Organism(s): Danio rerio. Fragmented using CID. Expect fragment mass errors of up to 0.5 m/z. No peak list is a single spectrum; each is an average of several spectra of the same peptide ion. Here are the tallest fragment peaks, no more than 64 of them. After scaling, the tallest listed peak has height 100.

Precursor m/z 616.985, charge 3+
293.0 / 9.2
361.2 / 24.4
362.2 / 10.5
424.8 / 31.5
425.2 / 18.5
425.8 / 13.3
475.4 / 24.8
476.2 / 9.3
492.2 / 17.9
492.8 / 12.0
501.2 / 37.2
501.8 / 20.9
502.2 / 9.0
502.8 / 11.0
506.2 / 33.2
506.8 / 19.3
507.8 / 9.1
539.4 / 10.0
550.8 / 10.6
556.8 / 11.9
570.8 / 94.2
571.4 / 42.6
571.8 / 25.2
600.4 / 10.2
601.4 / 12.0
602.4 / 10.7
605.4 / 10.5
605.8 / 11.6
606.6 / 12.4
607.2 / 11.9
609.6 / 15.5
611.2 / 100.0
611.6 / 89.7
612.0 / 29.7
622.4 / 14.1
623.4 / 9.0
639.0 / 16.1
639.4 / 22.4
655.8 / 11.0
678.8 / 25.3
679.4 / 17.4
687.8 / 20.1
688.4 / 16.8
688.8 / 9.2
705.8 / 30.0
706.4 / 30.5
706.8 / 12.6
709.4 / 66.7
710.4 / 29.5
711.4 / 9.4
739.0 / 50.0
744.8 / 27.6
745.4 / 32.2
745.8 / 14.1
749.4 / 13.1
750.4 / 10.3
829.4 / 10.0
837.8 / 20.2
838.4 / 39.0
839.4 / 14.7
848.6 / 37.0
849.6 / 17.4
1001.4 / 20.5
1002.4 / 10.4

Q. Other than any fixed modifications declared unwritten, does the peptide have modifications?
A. No.

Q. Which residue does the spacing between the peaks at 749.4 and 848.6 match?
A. The gap equals 99.2 and corresponds to valine (V), which has a residue mass of 99.1.

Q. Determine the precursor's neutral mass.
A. (m/z − 1.00728) × 3 = 1847.933 Da.

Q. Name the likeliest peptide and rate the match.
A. RPEGVPLVYESFNWR
Probability correct: 0.99

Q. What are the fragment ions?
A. precursor-H2O+++ 611.2 | b10++ 570.8 | y5+ 709.4 | y6+ 838.4 | y7++ 501.2 | b8+ 848.6 | b9++ 506.2 | b8++ 424.8 | y11++ 705.8 | y5+ iso1 710.4 | y3+ 475.4 | y2+ 361.2 | y7+ 1001.4 | b12++ 687.8 | b8+ iso1 849.6 | y6+ iso1 839.4 | y4+ 622.4 | b7+ 749.4 | y10++ 655.8 | y8++ 550.8 | b11-H2O++ or y4-NH3+ 605.4 | y7+ iso1 1002.4 | b5+ 539.4 | y3+ iso1 476.2

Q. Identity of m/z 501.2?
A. m/z 501.2 is y7++: the last 7 residues (YESFNWR), charge 2+.

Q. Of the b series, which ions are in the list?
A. b5, b7, b8, b9, b10 and b12.

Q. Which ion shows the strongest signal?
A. The signal at m/z 611.2 is annotated precursor-H2O+++: the whole peptide after loss of water.